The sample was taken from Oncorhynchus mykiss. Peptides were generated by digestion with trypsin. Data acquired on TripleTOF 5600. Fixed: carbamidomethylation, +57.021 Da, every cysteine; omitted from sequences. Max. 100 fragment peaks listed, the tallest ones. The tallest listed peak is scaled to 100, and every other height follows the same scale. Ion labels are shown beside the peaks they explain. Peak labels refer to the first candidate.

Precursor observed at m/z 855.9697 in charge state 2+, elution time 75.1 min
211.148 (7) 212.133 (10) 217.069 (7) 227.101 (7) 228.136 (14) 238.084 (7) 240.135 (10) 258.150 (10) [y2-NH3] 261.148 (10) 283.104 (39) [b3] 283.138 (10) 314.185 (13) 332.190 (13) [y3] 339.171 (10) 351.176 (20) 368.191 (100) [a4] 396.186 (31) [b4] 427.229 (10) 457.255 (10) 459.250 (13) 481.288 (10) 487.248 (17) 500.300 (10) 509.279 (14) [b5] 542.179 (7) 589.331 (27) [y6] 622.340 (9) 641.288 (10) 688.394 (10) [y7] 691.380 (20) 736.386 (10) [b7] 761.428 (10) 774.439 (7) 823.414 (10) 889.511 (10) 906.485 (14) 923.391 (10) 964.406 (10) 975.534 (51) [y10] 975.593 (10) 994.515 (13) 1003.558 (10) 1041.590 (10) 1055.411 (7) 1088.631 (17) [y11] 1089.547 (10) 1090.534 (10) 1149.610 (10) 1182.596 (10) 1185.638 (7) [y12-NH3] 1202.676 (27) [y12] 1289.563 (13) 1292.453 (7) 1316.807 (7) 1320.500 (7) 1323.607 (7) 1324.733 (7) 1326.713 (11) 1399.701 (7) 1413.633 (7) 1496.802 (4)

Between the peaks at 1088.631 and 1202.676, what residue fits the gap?
The distance between the peaks is 114.045, which fits the residue mass of asparagine (N), 114.043.

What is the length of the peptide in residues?
17 residues long.

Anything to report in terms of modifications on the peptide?
Yes, record cyclisation to pyroglutamate on the N-terminus.

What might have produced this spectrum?
[Gln->pyro-Glu]-QGNIINLSSLVGSIGQK (confident)

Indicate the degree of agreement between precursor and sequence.
The calculated m/z comes out at 855.9729, for an error of -3.7 ppm.

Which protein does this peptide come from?
Hydroxysteroid (17-beta) dehydrogenase 14 (A0A8C7VIP3), residues 141 to 157 (shared; other genes: 5).